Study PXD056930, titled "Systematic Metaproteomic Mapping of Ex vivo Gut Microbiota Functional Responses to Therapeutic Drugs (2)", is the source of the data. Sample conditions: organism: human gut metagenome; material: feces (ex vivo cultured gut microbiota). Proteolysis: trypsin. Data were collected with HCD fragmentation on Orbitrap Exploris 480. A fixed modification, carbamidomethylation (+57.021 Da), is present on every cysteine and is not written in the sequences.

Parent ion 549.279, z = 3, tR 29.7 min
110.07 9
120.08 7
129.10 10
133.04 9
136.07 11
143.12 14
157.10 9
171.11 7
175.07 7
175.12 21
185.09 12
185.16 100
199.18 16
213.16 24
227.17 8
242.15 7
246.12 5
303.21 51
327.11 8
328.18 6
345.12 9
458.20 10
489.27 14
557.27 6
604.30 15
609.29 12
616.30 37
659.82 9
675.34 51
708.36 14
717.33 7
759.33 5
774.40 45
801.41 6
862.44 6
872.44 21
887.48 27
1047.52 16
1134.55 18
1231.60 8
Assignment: LVDSPSCLVADADKR
Est. probability: 99%
Calculated mass: 1644.8141 Da
Intensity explained: 79%
Bond coverage: 12 of 14
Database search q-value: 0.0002
Neutral mass: 1644.815 Da
Order not fixed by the main ion series: L1-V2, A12-D13
Peak annotations: immonium C(cam) (133.04) | VA-CO internal (143.12) | SP-CO internal (157.10) | VA internal (171.11) | y1 (175.12) | SP internal (185.09) | a2 (185.16) | b2 (213.16) | y2 (303.21) | PSC-H2O internal (327.11) | b3 (328.18) | PSC internal (345.12) | PSCL internal (458.20) | y4 (489.27) | PSCLV internal (557.27) | y5 (604.30) | y11++ (616.30) | y12++ (659.82) | y6 (675.34) | y13++ (717.33) | b7 (759.33) | y7 (774.40) | y8 (887.48) | y9 (1047.52) | y10 (1134.55) | y11 (1231.60)